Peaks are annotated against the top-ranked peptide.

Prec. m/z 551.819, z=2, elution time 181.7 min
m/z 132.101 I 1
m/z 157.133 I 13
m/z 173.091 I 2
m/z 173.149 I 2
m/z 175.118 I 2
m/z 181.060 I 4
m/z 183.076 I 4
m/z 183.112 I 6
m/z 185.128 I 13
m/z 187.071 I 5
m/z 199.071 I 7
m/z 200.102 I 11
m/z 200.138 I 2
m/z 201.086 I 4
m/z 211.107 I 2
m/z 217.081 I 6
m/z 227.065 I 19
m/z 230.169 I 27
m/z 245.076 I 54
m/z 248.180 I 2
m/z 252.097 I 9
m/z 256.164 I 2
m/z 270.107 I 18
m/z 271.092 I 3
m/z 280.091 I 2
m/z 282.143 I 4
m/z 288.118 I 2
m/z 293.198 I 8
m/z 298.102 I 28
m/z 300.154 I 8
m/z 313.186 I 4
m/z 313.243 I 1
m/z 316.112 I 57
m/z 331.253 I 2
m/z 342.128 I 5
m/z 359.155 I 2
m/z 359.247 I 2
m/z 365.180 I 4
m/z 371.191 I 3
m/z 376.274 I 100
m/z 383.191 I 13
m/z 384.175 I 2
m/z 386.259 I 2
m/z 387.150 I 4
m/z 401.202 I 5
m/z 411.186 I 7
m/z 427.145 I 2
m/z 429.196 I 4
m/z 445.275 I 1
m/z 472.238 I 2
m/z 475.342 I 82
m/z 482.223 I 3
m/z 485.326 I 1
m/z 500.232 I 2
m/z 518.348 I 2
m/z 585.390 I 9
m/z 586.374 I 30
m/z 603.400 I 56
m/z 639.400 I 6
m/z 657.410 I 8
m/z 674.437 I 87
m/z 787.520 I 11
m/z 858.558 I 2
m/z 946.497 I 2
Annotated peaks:
376.274: y1+ +K[TMT6plex]
475.342: y2+ +V
603.400: y3+ +Q
674.437: y4+ +A
787.520: y5+ +L
858.558: y6+ +A
245.076: b2+ +ED
316.112: b3+ +A
429.196: b4+ +L
500.232: b5+ +A
359.247: y1-NH3+
585.390: y3-H2O+
586.374: y3-NH3+
657.410: y4-NH3+
227.065: b2-H2O+
298.102: b3-H2O+
411.186: b4-H2O+
482.223: b5-H2O+
217.081: a2+
288.118: a3+
401.202: a4+
472.238: a5+
157.133: int AL-CO
185.128: int AL
187.071: int DA
200.102: int AQ
256.164: int ALA
300.154: int DAL
313.186: int LAQ
371.191: int DALA
230.169: cleaved tag
Best candidate: EDALAQVK[TMT6plex]
Conf.: 99%
PTMs: a TMT 6/10/11-plex tag on K8
Chemical formula: C45[13C]4H84N11[15N]O16
Calculated mass: 1101.6233 Da
Organism: Chlamydomonas reinhardtii
Measured neutral mass: 1101.623 Da
Order not fixed by the main ion series: E1-D2

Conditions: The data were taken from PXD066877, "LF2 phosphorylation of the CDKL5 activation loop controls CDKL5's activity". Derived from Chlamydomonas reinhardtii. Sample details: method: TMT 6-plex, Q Exactive Plus. Proteolytic enzyme: trypsin. The fragmentation method was HCD.